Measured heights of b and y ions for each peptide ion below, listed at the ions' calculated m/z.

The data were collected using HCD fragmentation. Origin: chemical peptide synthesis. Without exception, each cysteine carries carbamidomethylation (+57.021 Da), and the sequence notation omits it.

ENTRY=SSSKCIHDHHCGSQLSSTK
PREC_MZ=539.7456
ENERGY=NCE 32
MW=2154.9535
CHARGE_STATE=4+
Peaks
147.113 : 514 = y1
175.071 : 323 = b2
248.160 : 387 = y2
335.193 : 247 = y3
400.690 : 119 = b7^2
422.225 : 999 = y4
450.521 : 116 = b11^3
458.203 : 411 = b8^2
469.528 : 288 = b12^3
484.229 : 327 = y9^2
498.538 : 300 = b13^3
526.733 : 469 = b9^2
535.309 : 861 = y5
541.225 : 451 = b14^3
550.229 : 98 = b5
552.759 : 600 = y10^2
578.919 : 242 = b15^3
595.262 : 320 = b10^2
621.288 : 646 = y11^2
632.293 : 244 = y16^3
661.304 : 936 = y17^3
663.367 : 279 = y6
678.802 : 160 = y12^2
690.314 : 476 = y18^3
703.788 : 135 = b12^2
747.304 : 544 = b13^2
747.331 : 544 = y13^2
750.399 : 276 = y7
800.372 : 152 = b7
803.873 : 134 = y14^2
807.421 : 521 = y8
811.333 : 746 = b14^2
867.875 : 211 = b15^2
883.888 : 588 = y15^2
911.391 : 103 = b16^2
915.399 : 211 = b8
967.451 : 479 = y9
1052.458 : 124 = b9

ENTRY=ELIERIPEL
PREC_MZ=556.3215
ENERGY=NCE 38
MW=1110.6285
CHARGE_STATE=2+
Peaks
132.102 : 214 = y1
243.134 : 425 = b2
261.145 : 41 = y2
356.218 : 16 = b3
358.197 : 411 = y3
471.281 : 33 = y4
627.382 : 292 = y5
641.362 : 372 = b5
754.446 : 70 = b6
756.425 : 943 = y6
851.499 : 74 = b7
869.509 : 999 = y7
980.541 : 93 = b8
982.593 : 64 = y8

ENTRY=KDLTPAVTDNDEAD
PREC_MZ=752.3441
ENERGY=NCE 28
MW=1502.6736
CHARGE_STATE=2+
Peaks
134.045 : 157 = y1
205.082 : 401 = y2
244.129 : 119 = b2
357.213 : 98 = b3
458.261 : 792 = b4
585.786 : 201 = b11^2
626.351 : 214 = b6
650.307 : 149 = b12^2
685.825 : 107 = b13^2
725.419 : 999 = b7
779.269 : 281 = y7
826.467 : 169 = b8
878.337 : 48 = y8
941.494 : 107 = b9
1046.427 : 468 = y10
1055.537 : 79 = b10
1147.475 : 45 = y11
1170.564 : 211 = b11
1299.606 : 180 = b12

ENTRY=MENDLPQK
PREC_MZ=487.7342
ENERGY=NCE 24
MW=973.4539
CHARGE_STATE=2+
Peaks
147.113 : 155 = y1
261.090 : 541 = b2
275.171 : 35 = y2
372.224 : 490 = y3
375.133 : 43 = b3
422.214 : 32 = y7^2
485.308 : 169 = y4
490.160 : 100 = b4
600.335 : 87 = y5
603.244 : 67 = b5
714.378 : 999 = y6
828.356 : 26 = b7
843.421 : 586 = y7

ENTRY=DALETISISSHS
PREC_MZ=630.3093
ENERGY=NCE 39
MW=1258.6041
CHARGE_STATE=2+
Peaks
106.050 : 81 = y1
187.071 : 901 = b2
243.109 : 999 = y2
300.155 : 487 = b3
330.141 : 464 = y3
417.173 : 720 = y4
429.198 : 105 = b4
530.257 : 306 = y5
617.289 : 588 = y6
643.330 : 16 = b6
730.362 : 173 = b7
730.373 : 173 = y7
831.421 : 228 = y8
960.463 : 104 = y9

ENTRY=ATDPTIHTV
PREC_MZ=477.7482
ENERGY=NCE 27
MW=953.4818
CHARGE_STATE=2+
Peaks
110.071 : 12 = imm H
118.086 : 8 = y1
173.092 : 350 = b2
219.134 : 39 = y2
285.666 : 7 = y5^2
288.119 : 115 = b3
334.192 : 478 = y6^2
356.193 : 258 = y3
385.172 : 6 = b4
391.706 : 170 = y7^2
419.209 : 8 = b8^2
442.230 : 26 = y8^2
469.277 : 59 = y4
486.219 : 3 = b5
570.325 : 110 = y5
599.304 : 6 = b6
667.377 : 999 = y6
736.362 : 10 = b7
782.404 : 507 = y7
837.410 : 6 = b8
883.452 : 40 = y8

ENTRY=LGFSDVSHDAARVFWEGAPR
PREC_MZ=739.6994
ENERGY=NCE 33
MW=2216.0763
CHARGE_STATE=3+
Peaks
171.113 : 147 = b2
175.119 : 58 = y1
272.172 : 57 = y2
318.181 : 77 = b3
343.209 : 8 = y3
400.230 : 234 = y4
405.213 : 21 = b4
520.240 : 90 = b5
529.273 : 60 = y5
559.299 : 21 = y9^2
594.817 : 42 = y10^2
619.309 : 16 = b6
628.805 : 30 = b12^2
630.336 : 386 = y11^2
678.339 : 14 = b13^2
687.849 : 272 = y12^2
715.352 : 71 = y6
751.873 : 9 = b14^2
756.379 : 350 = y13^2
799.895 : 999 = y14^2
843.400 : 9 = b8
849.429 : 499 = y15^2
862.421 : 51 = y7
906.942 : 389 = y16^2
909.434 : 12 = b16^2
950.458 : 746 = y17^2
958.427 : 19 = b9
961.489 : 42 = y8
973.463 : 11 = b18^2
1023.993 : 148 = y18^2
1052.503 : 338 = y19^2
1259.664 : 21 = y11

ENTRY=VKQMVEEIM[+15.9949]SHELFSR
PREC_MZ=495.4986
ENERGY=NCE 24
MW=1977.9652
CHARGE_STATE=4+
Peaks
175.119 : 16 = y1
228.171 : 48 = b2
244.138 : 29 = b4^2
262.151 : 22 = y2
293.673 : 60 = b5^2
356.229 : 27 = b3
358.194 : 80 = b6^2
379.190 : 87 = y9^3
394.706 : 26 = y6^2
409.219 : 75 = y3
422.715 : 21 = b7^2
438.222 : 123 = y7^2
465.219 : 18 = y11^3
487.270 : 401 = b4
498.242 : 26 = y12^3
511.740 : 420 = y8^2
522.303 : 69 = y4
568.282 : 450 = y9^2
586.338 : 111 = b5
627.306 : 358 = y15^3
632.803 : 662 = y10^2
651.346 : 87 = y5
697.324 : 999 = y11^2
715.381 : 72 = b6
746.859 : 80 = y12^2
788.405 : 51 = y6
844.423 : 73 = b7
875.437 : 68 = y7

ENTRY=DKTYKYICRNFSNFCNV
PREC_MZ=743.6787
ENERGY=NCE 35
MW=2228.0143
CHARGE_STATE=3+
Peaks
118.086 : 229 = y1
173.092 : 181 = b3^2
232.129 : 433 = y2
244.129 : 432 = b2
345.177 : 324 = b3
392.160 : 136 = y3
508.240 : 190 = b4
614.811 : 47 = b9^2
636.335 : 164 = b5
671.832 : 62 = b10^2
745.366 : 142 = b11^2
788.882 : 290 = b12^2
799.398 : 61 = b6
845.904 : 999 = b13^2
919.438 : 275 = b14^2
999.453 : 95 = b15^2
1056.475 : 83 = b16^2

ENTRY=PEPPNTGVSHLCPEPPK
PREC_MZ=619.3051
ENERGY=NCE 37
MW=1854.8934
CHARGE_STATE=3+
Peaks
147.113 : 66 = y1
227.103 : 284 = b2
244.166 : 356 = y2
324.155 : 131 = b3
341.218 : 999 = y3
470.261 : 13 = y4
489.247 : 14 = y8^2
532.763 : 81 = y9^2
567.314 : 133 = y5
610.808 : 18 = y11^2
636.299 : 46 = b6
645.301 : 218 = b12^2
661.332 : 52 = y12^2
693.320 : 21 = b7
693.827 : 16 = b13^2
718.354 : 75 = y13^2
727.344 : 134 = y6
766.880 : 140 = y14^2
815.406 : 171 = y15^2
840.428 : 69 = y7
977.487 : 47 = y8
1064.519 : 91 = y9
1220.609 : 22 = y11
1289.594 : 116 = b12
1321.657 : 33 = y12
1532.753 : 12 = y14

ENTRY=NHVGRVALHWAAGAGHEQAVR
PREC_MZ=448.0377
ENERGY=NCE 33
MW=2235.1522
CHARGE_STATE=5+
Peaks
175.119 : 498 = y1
252.109 : 307 = b2
274.187 : 101 = y2
345.224 : 385 = y3
351.178 : 137 = b3
367.706 : 240 = b7^2
370.196 : 402 = y6^2
390.881 : 112 = b10^3
398.707 : 366 = y7^2
414.560 : 116 = b11^3
424.248 : 292 = b8^2
434.225 : 338 = y8^2
438.239 : 170 = b12^3
457.246 : 119 = b13^3
462.736 : 707 = y9^2
473.283 : 693 = y4
492.778 : 533 = b9^2
498.254 : 999 = y10^2
525.271 : 134 = y15^3
533.773 : 872 = y11^2
558.294 : 63 = y16^3
602.326 : 839 = y5
685.365 : 115 = b13^2
734.406 : 132 = b7
739.385 : 145 = y6
749.395 : 84 = b15^2
796.406 : 335 = y7
847.490 : 529 = b8
867.443 : 88 = y8
924.465 : 137 = y9